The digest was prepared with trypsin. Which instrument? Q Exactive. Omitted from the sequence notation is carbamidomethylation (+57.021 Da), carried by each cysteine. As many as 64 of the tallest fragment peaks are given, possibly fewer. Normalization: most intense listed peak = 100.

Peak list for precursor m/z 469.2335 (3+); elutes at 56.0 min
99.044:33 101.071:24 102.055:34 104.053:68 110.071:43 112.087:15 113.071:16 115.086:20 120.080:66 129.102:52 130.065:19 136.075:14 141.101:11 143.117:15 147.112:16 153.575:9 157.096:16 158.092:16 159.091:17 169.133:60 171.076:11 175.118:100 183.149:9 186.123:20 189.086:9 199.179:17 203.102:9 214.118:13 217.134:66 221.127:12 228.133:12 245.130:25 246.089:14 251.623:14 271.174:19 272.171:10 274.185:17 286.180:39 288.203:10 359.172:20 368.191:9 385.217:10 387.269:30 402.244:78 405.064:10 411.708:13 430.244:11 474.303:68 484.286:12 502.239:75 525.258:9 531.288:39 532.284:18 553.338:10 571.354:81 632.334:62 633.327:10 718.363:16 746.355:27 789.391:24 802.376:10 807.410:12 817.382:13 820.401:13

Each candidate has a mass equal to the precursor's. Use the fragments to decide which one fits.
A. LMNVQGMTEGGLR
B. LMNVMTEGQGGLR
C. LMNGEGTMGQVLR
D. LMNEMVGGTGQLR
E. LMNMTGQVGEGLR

A, that is, LMNVQGMTEGGLR.

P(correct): 0.99
Ions assigned: 175.12: y1, 288.20: y2, 402.24: y4, 531.29: y5, 632.33: y6, 820.40: y8, 245.13: b2, 359.17: b3, 158.09: y1-17, 271.17: y2-17, 385.22: y4-17, 746.36: y7-17, 802.38: y8-18, 217.13: a2, 228.13: int. GGL, 101.07: Q immonium, 102.06: E immonium, 104.05: M immonium, 112.09: R-17 immonium